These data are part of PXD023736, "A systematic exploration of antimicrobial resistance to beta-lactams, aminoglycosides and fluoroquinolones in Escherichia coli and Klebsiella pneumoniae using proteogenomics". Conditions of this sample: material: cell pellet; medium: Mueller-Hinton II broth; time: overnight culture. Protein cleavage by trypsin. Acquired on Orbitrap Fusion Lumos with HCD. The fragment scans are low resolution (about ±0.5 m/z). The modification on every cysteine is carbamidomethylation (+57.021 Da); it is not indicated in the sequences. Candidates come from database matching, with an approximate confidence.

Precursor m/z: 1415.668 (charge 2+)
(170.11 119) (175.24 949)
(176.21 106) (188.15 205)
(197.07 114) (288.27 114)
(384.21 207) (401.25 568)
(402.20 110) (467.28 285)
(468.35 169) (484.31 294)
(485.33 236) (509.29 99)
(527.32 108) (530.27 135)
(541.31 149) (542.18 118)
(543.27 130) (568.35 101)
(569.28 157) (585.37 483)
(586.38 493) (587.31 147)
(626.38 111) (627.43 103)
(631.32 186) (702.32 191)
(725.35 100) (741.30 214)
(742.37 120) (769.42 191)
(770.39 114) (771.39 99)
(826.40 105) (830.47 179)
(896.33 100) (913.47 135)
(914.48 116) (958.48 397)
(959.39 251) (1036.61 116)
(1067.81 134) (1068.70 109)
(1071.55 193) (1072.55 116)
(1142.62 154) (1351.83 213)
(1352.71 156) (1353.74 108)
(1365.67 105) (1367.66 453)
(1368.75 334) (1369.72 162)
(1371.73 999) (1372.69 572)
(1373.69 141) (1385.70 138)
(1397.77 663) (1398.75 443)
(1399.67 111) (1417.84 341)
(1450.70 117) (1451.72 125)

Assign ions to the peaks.
y1 at 175.24 | y3 at 401.25 | y4 at 530.27 | y5 at 631.32 | y6 at 702.32 | y7 at 830.47 | y9 at 958.48 | y10 at 1071.55 | y11 at 1142.62 | y13 at 1367.66 | b7 at 769.42 | b8 at 826.40 | b9 at 913.47 | y3-NH3 at 384.21 | y3 isotope at 402.20 | b7 isotope at 770.39 | y9 isotope at 959.39 | y10 isotope at 1072.55 | y13 isotope at 1368.75

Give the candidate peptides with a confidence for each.
1) LLGSFNHGSM[+15.9949]ANAM[+15.9949]PQALGAQATEPER, 98%

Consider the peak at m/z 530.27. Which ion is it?
The signal at m/z 530.27 is annotated y4: the last 4 residues (EPER), charge 1+.